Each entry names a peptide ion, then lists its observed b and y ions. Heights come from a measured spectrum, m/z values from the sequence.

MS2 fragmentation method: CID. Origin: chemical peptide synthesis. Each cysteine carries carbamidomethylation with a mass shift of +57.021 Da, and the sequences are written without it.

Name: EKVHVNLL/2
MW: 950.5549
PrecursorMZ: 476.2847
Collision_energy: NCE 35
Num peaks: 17
245.186 19 y2
258.145 2 b2
298.182 1 y5(2+)
347.716 3 y6(2+)
354.195 5 b6(2+)
357.213 12 b3
359.229 11 y3
410.737 100 b7(2+)
411.763 16 y7(2+)
458.297 54 y4
494.272 22 b4
593.341 21 b5
595.356 15 y5
694.425 18 y6
707.383 14 b6
820.468 13 b7
822.520 1 y7

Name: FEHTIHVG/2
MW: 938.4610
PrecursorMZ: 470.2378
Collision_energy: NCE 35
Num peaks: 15
175.108 14 y2
277.118 14 b2
312.167 11 y3
332.182 100 y6(2+)
383.188 70 b6(2+)
396.704 12 y7(2+)
414.177 16 b3
425.251 9 y4
432.722 88 b7(2+)
515.225 5 b4
526.298 23 y5
628.309 5 b5
663.357 38 y6
765.368 32 b6
792.400 1 y7

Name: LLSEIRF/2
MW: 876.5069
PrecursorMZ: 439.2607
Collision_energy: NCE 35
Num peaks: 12
166.086 8 y1
227.175 38 b2
314.207 5 b3
322.187 4 y2
326.177 3 y5(2+)
356.721 5 b6(2+)
382.719 7 y6(2+)
435.271 2 y3
564.314 4 y4
651.346 100 y5
712.435 12 b6
764.430 2 y6

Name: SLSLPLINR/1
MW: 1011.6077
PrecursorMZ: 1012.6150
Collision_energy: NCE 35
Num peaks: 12
289.162 2 y2
401.239 2 b4
402.246 12 y3
498.292 17 b5
515.330 3 y4
611.376 16 b6
612.383 100 y5
724.460 5 b7
725.467 52 y6
812.499 36 y7
838.503 2 b8
925.583 10 y8

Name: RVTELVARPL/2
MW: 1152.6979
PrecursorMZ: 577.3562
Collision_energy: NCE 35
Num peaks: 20
229.155 16 y2
256.177 1 b2
349.713 3 b6(2+)
357.224 3 b3
385.256 4 y3
449.771 23 y8(2+)
456.293 6 y4
463.283 100 b8(2+)
486.267 24 b4
499.306 7 y9(2+)
511.809 11 b9(2+)
555.361 40 y5
599.351 10 b5
668.445 27 y6
698.420 23 b6
769.457 21 b7
797.488 6 y7
898.536 16 y8
925.558 3 b8
997.604 16 y9

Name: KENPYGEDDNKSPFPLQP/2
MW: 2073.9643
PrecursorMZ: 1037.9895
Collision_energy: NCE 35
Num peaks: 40
357.213 2 y3
372.188 4 b3
454.266 9 y4
514.282 2 y9(2+)
524.715 1 b9(2+)
571.796 3 y10(2+)
601.334 4 y5
629.309 2 y11(2+)
632.304 7 b5
645.784 4 b11(2+)
689.325 3 b6
693.830 2 y12(2+)
698.387 9 y6
722.341 1 y13(2+)
785.419 11 y7
803.873 2 y14(2+)
811.360 6 b14(2+)
818.368 10 b7
852.399 5 y15(2+)
859.886 5 b15(2+)
909.421 4 y16(2+)
913.514 8 y8
916.429 19 b16(2+)
933.395 15 b8
973.942 31 y17(2+)
980.458 100 b17(2+)
1027.557 15 y9
1048.422 19 b9
1142.584 11 y10
1162.465 6 b10
1257.611 6 y11
1290.560 18 b11
1377.592 7 b12
1386.654 4 y12
1443.675 5 y13
1474.645 2 b13
1621.713 31 b14
1703.791 6 y15
1817.834 1 y16
1831.850 4 b16